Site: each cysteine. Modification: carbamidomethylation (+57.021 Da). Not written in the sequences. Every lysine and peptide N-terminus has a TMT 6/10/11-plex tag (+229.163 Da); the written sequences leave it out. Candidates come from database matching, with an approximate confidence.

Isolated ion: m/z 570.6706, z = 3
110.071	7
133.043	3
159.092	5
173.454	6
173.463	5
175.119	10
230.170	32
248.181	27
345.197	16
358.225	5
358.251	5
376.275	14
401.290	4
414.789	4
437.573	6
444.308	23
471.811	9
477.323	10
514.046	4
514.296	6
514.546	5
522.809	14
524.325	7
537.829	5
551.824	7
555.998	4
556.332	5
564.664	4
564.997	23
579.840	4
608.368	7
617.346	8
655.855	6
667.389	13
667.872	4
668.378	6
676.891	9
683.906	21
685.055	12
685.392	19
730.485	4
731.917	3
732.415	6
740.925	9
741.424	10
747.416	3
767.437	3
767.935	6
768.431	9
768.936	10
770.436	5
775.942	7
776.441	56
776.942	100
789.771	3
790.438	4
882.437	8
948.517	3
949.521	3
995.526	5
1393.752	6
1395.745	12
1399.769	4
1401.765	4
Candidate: QKLNCMTK
P(correct): 0.99
Modifications: only the fixed ones
Matched intensity: 25%
Bonds covered: 7 of 7
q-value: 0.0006
Taxon: Homo sapiens
Measured neutral mass: 1708.990 Da
Order taken from the database: none
What each peak is: 133.043 (imm C(cam)); 230.170 (cleaved tag); 358.225 (b1); 358.251 (b2^2+); 376.275 (y1); 414.789 (b3^2+); 471.811 (b4^2+); 477.323 (y2); 551.824 (b5^2+); 564.664 (precursor-18^3+); 564.997 (precursor-17^3+); 608.368 (y3); 617.346 (b6^2+); 667.872 (b7^2+); 668.378 (y7-17^2+); 676.891 (y7^2+); 882.437 (y5); 995.526 (y6)

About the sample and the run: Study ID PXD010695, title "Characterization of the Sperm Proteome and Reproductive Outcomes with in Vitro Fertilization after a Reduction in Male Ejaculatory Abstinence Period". Source species: Homo sapiens. Sample details: material: sperm from semen; clinical group: normal. Digest: trypsin. Data were collected with HCD fragmentation on Orbitrap Fusion.